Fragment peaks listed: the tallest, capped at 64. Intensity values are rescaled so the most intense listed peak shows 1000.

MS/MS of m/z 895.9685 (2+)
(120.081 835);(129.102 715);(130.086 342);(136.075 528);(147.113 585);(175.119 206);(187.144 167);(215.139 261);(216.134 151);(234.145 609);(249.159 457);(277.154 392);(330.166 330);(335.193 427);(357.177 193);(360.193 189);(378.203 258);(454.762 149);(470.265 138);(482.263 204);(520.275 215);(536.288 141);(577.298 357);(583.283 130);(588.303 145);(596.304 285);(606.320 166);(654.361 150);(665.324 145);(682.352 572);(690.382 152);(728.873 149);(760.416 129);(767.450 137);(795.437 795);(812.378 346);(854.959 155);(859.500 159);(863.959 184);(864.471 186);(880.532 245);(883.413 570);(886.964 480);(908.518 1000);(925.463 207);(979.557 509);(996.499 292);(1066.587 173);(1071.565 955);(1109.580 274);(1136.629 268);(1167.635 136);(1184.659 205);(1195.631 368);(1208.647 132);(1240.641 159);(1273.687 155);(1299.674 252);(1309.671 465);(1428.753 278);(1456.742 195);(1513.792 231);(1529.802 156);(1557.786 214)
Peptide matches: {"EIGM(+15.99)AHGYLLLGPFEK": "75%", "anything else": "25%"}
Precursor neutral mass: 1789.922 Da
What each peak is:
(120.081 835) = Imm-F;(129.102 715) = y1-H2O+;(130.086 342) = y1-NH3+;(136.075 528) = Imm-Y;(147.113 585) = y1+;(175.119 206) = unknown;(187.144 167) = unknown;(215.139 261) = a2+;(216.134 151) = unknown;(234.145 609) = unknown;(249.159 457) = unknown;(277.154 392) = unknown;(330.166 330) = unknown;(335.193 427) = unknown;(357.177 193) = unknown;(360.193 189) = unknown;(378.203 258) = unknown;(454.762 149) = unknown;(470.265 138) = unknown;(482.263 204) = unknown;(520.275 215) = y4+;(536.288 141) = unknown;(577.298 357) = y5+;(583.283 130) = unknown;(588.303 145) = unknown;(596.304 285) = unknown;(606.320 166) = unknown;(654.361 150) = unknown;(665.324 145) = unknown;(682.352 572) = unknown;(690.382 152) = y6+;(728.873 149) = unknown;(760.416 129) = unknown;(767.450 137) = unknown;(795.437 795) = unknown;(812.378 346) = unknown;(854.959 155) = unknown;(859.500 159) = unknown;(863.959 184) = prec-CH4SO++;(864.471 186) = unknown;(880.532 245) = unknown;(883.413 570) = unknown;(886.964 480) = unknown;(908.518 1000) = unknown;(925.463 207) = unknown;(979.557 509) = unknown;(996.499 292) = unknown;(1066.587 173) = unknown;(1071.565 955) = unknown;(1109.580 274) = unknown;(1136.629 268) = y10+;(1167.635 136) = unknown;(1184.659 205) = unknown;(1195.631 368) = unknown;(1208.647 132) = unknown;(1240.641 159) = unknown;(1273.687 155) = y11+;(1299.674 252) = unknown;(1309.671 465) = unknown;(1428.753 278) = unknown;(1456.742 195) = unknown;(1513.792 231) = unknown;(1529.802 156) = unknown;(1557.786 214) = unknown

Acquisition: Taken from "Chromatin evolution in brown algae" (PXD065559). Sample conditions: organism: Undaria pinnatifida; medium: Provasoli enriched seawater; extract: acid-extracted histones, in-gel trypsin digest; method: Orbitrap Astral, data-dependent acquisition. Proteins were digested with trypsin. Frag. method: HCD.